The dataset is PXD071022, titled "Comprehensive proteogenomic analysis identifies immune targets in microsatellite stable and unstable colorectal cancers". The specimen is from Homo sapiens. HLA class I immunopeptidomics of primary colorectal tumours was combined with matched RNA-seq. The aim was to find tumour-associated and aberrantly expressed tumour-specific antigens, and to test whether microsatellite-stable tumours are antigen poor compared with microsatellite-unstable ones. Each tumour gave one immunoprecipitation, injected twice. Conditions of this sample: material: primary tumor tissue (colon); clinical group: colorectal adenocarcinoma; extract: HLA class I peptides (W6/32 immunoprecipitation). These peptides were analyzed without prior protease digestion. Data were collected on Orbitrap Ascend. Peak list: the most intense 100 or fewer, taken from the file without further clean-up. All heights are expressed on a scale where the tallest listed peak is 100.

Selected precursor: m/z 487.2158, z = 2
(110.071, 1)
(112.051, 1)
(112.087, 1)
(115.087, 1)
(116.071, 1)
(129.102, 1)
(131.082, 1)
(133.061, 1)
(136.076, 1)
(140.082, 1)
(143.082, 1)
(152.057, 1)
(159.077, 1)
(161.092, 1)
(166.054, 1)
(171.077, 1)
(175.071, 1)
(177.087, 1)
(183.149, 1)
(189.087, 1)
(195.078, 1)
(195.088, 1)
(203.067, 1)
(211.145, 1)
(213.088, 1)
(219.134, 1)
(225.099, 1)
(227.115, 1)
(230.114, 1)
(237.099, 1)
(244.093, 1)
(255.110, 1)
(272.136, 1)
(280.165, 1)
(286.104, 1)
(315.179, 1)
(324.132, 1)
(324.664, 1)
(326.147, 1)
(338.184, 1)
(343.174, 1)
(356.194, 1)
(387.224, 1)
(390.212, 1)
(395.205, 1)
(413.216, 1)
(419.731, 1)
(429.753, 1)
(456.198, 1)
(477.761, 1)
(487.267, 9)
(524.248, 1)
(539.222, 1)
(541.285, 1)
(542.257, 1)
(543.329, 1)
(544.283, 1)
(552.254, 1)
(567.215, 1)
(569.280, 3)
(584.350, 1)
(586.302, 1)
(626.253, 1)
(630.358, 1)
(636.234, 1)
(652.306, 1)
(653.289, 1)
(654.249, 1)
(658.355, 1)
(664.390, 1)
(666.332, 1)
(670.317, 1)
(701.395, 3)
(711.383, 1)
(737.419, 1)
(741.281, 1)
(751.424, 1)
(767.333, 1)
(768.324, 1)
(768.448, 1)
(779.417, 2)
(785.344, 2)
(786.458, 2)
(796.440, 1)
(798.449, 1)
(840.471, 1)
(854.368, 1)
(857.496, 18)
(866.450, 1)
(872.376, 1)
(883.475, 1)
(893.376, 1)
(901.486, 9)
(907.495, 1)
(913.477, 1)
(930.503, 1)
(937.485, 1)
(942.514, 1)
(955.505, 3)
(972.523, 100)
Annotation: 219.134 y2 | 356.194 y3 | 413.216 y4 | 542.257 y5 | 670.317 y6 | 785.344 y7 | 872.376 y8 | 189.087 b2 | 338.184 y3-18 | 395.205 y4-18 | 524.248 y5-18 | 652.306 y6-18 | 653.289 y6-17 | 767.333 y7-18 | 768.324 y7-17 | 854.368 y8-18 | 171.077 b2-18 | 286.104 b3-18 | 161.092 a2 | 110.071 H immonium
Best candidate: TSDQEGHSL
Assignment confidence: 90%
Not ruled out: nothing close
Calculated monoisotopic mass: 972.4149 Da
Bonds covered: 7 of 8
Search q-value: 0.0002
Source protein: ETS-related transcription factor Elf-4 (ELF4, Q99607)
Taxon: Homo sapiens
Likely also present: DRASRPLSA, 2+, precursor 486.77. Ions: 177.087 y2 | 272.136 b2 | 343.174 b3 | 387.224 y4 | 543.329 y5 | 586.302 b5 | 630.358 y6 | 701.395 y7 | 796.440 b7 | 857.496 y8 | 883.475 b8